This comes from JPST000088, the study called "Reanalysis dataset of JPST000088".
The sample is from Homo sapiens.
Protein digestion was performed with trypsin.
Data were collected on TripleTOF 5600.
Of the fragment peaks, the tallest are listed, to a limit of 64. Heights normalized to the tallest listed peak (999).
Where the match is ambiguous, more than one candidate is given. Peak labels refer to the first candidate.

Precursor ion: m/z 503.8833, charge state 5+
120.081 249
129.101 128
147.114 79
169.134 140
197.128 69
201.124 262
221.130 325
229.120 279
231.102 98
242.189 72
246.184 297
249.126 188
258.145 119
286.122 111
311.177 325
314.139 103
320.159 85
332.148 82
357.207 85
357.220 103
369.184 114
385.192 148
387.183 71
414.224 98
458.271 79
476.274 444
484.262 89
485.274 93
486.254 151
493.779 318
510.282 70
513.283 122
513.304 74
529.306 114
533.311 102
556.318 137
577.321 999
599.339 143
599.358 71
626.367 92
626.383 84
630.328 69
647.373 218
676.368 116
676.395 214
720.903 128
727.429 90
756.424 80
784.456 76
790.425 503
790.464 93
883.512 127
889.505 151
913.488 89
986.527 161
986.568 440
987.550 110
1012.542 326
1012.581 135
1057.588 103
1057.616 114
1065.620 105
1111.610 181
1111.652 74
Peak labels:
y(1) 147.114
y(2) 246.184
y(4) 476.274
y(5) 577.321
y(6) 676.395
y(7) 790.425
y(8) 889.505
y(9) 986.568
y(9)++ 493.779
y(10) 1057.588
y(10)++ 529.306
b(2) 229.120
b(4) 387.183
b(5) 486.254
b(6) 599.339
b(7) 727.429
b(10) 1012.542
b(11) 1111.610
b(11)++ 556.318
y(3)-H2O 357.207
y(9)-NH3++ 485.274
b(4)-H2O 369.184
b(13)-H2O++ 647.373
b(14)-H2O++ 720.903
b(15)-H2O++ 756.424
a(2) 201.124
internal PV-CO 169.134
internal PV 197.128
internal TF-CO 221.130
internal LK 242.189
internal TF 249.126
internal TGV 258.145
internal PGM 286.122
internal TFA 320.159
internal TTE 332.148
internal PGMV 385.192
internal PGMVV 484.262
F immonium 120.081
Candidate sequences:
1. VETGVLKPGMVVTFAPVNVTTEVK: secure, 99%
Modifications: none | Formula: C114H191N27O34S | Calculated mass: 2514.3767 Da | Cleavages seen: 16 of 23 | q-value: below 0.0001 | Observed mass: 2514.380 Da | Order not fixed by the main ion series: V1-E2, T3-G4, P8-M10, V12-F14, T21-E22